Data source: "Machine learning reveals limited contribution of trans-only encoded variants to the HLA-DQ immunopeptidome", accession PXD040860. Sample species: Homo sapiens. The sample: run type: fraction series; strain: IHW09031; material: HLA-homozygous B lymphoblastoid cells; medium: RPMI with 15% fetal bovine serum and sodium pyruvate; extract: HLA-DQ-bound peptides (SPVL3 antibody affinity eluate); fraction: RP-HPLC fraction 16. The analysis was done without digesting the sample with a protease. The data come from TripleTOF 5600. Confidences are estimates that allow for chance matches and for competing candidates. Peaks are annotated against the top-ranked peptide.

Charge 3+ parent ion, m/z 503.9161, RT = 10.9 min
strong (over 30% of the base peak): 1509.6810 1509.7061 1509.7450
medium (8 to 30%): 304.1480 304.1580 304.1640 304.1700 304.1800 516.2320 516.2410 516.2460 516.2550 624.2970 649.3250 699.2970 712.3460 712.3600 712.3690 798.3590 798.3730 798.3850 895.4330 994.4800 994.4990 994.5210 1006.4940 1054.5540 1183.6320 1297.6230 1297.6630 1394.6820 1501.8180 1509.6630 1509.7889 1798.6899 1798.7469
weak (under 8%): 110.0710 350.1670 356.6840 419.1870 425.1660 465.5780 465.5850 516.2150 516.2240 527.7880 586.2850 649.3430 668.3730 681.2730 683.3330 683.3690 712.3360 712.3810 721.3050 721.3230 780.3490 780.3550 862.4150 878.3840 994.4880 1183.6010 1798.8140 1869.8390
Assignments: 304.1640 (y2) | 350.1670 (b6++) | 356.6840 (y6++) | 419.1870 (y3) | 465.5780 (y12+++) | 516.2410 (y4) | 527.7880 (y9++) | 649.3250 (y11++) | 681.2730 (b6-H2O) | 699.2970 (b6) | 712.3600 (y6) | 780.3550 (b7-H2O) | 798.3730 (b7) | 878.3840 (b8-NH3) | 895.4330 (b8) | 994.4990 (b9) | 1054.5540 (y9) | 1183.6010 (y10) | 1297.6630 (y11) | 1394.6820 (y12) | 1509.7450 (precursor)
Top hit: DPNESRVPVPDER
Posterior probability: 99%
Chemical formula: C62H100N20O24; Cleavages seen: 10 of 12; Protein: Obg-like ATPase 1 (OLA1, Q9NTK5); Residues: 58-70; Protein's organism: Homo sapiens; Stretches of unproven order: S5-R6, E12-R13